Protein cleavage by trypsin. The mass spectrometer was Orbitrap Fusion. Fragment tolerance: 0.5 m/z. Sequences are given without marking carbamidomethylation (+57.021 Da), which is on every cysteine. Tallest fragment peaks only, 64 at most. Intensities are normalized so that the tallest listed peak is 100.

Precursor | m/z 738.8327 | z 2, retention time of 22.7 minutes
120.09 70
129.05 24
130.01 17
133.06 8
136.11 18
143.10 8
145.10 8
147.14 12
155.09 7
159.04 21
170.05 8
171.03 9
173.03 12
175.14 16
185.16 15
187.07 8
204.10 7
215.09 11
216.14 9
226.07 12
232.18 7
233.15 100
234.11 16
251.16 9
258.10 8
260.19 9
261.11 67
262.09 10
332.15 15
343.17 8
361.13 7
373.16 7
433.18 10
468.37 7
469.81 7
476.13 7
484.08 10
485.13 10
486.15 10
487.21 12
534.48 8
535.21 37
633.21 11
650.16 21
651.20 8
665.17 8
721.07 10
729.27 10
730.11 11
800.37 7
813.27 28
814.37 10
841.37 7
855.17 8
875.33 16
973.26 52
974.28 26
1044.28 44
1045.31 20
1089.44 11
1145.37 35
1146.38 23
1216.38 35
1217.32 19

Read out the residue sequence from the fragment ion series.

The precursor at m/z 738.8327 with charge 2+ has a neutral mass of 1475.651 Da.

y ladder from the C-terminus, baseline water + proton = 19.018:
y1 175.14: +156.12 = R
y2 361.13: +185.99 = W
y4 535.21: +174.08 = tentatively S + S
y5 650.16: +114.95 = D
y6 813.27: +163.11 = Y
y7 973.26: +159.99 = C(+57.02)
y8 1044.28: +71.02 = A
y9 1145.37: +101.09 = T
y10 1216.38: +71.01 = A
MH+ exceeds the last y ion by 260.28, corresponding to a gap that could be E + M, or F + L/I, or L/I + M(+15.99), or P + Y

b series read N-terminus first; origin at a proton (1.007):
b2 261.11: +260.10 = a gap that could be E + M, or F + L/I, or L/I + M(+15.99), or P + Y
b3 332.15: +71.04 = A
b4 433.18: +101.03 = T

That gives (260.10 Da)ATACYD(174.08 Da)WR; these steps do not settle the rest.

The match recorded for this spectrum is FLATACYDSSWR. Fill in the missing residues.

FL weighs 260.152, for the gap of 260.10.
SS weighs 174.064, for the gap of 174.08.
Calculated mass 1475.650 Da; observed 1475.651 Da.

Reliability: 0.99
Peak annotations: 136.11 (immonium Y), 159.04 (immonium W), 175.14 (y1), 233.15 (a2), 261.11 (b2), 332.15 (b3), 343.17 (y2-H2O), 361.13 (y2), 433.18 (b4), 476.13 (a5), 486.15 (b5-H2O), 487.21 (y7++ or b5-NH3), 535.21 (y4), 633.21 (y5-NH3), 650.16 (y5), 651.20 (y5 M+1), 665.17 (y11++), 813.27 (y6), 814.37 (y6 M+1), 973.26 (y7), 974.28 (y7 M+1), 1044.28 (y8), 1045.31 (y8 M+1), 1145.37 (y9), 1146.38 (y9 M+1), 1216.38 (y10), 1217.32 (y10 M+1)